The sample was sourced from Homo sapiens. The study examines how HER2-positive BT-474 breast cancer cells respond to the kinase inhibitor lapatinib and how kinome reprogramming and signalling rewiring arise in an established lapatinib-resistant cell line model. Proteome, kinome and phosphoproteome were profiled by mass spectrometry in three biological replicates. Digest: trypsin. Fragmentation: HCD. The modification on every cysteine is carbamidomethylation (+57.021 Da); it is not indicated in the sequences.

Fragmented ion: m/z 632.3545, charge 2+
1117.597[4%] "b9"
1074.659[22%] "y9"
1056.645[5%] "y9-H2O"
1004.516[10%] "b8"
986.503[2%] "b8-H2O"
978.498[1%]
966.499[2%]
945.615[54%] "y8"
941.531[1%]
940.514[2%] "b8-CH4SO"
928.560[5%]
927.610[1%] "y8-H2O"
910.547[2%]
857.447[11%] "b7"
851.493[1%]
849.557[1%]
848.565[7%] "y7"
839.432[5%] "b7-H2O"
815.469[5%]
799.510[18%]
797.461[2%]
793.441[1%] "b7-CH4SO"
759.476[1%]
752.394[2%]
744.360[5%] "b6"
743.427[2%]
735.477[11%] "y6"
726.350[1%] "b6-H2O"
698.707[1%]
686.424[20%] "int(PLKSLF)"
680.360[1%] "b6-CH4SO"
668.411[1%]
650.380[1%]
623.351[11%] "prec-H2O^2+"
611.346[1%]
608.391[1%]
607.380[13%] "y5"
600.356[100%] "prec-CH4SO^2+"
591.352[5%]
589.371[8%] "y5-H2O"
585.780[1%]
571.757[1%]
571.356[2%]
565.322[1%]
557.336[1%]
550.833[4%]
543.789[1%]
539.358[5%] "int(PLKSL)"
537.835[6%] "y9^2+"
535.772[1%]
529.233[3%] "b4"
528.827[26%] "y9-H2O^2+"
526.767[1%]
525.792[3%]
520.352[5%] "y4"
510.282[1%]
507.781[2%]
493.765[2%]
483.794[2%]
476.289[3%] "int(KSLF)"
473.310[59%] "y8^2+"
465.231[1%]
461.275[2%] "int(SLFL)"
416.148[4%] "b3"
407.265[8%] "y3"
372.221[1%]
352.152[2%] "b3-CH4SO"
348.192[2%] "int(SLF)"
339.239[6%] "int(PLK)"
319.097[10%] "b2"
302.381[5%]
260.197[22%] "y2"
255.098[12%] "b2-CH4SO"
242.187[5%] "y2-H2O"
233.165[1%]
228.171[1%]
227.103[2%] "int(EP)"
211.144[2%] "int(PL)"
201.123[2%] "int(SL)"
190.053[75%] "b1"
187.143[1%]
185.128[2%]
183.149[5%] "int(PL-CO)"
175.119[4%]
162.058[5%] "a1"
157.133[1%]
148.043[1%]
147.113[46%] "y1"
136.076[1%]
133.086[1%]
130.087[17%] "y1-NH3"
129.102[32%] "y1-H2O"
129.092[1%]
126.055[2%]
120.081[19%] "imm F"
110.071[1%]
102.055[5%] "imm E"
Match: (+42.01)-M(+15.99)EPLKSLFLK, probability 0.99
Monoisotopic mass: 1262.6944 Da
Mass error: +0.0 ppm
Share of listed intensity explained: 87%
Cleavages seen: 9 of 9
From protein: Mitogen-activated protein kinase kinase kinase 11 (MAP3K11, Q16584)
Location: 1-10
Order taken from the database: none